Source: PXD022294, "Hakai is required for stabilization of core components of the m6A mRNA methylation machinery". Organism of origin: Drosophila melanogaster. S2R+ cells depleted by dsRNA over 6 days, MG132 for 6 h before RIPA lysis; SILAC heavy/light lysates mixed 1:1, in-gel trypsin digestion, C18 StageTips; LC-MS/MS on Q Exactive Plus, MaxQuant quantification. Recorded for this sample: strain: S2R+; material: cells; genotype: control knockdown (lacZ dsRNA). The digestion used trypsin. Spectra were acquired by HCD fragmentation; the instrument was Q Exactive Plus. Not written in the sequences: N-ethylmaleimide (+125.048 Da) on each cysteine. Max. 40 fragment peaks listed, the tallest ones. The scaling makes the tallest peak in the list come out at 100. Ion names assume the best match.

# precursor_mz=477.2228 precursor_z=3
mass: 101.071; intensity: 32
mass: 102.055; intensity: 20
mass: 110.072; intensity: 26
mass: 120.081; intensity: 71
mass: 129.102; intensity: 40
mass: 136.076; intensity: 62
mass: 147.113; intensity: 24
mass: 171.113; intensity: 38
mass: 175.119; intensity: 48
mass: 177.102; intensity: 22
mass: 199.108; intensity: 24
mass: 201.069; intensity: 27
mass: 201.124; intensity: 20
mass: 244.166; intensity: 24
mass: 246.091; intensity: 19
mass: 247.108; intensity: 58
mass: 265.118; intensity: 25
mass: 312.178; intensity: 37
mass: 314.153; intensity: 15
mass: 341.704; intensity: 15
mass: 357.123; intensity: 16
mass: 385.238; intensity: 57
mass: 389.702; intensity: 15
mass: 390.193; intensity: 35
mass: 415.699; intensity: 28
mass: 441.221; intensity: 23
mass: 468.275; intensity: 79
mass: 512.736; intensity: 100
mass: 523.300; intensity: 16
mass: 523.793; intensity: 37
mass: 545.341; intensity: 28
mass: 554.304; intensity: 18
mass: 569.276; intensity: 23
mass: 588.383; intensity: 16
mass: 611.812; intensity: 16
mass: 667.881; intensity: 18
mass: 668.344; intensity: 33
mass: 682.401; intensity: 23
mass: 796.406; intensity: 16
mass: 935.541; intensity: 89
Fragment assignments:
m/z 175.119: y1 +R
m/z 312.178: y2 +H
m/z 441.221: y3 +E
m/z 554.304: y4 +L
m/z 668.344: y5 +N
m/z 796.406: y6 +Q
m/z 512.736: y7++ +C
m/z 569.276: y8++ +L
m/z 389.702: y6-H2O++
m/z 390.193: y6-NH3++
m/z 102.055: a1
m/z 265.118: a2
m/z 101.071: imm. Q
m/z 110.072: imm. H
m/z 136.076: imm. Y
Shortlist: {"EYLCQNLEHR": "near certain"}
Chemical formula: C61H92N18O20S | Share of listed intensity explained: 39% | Source protein: Membrane-associated protein Hem (Hem, P55162)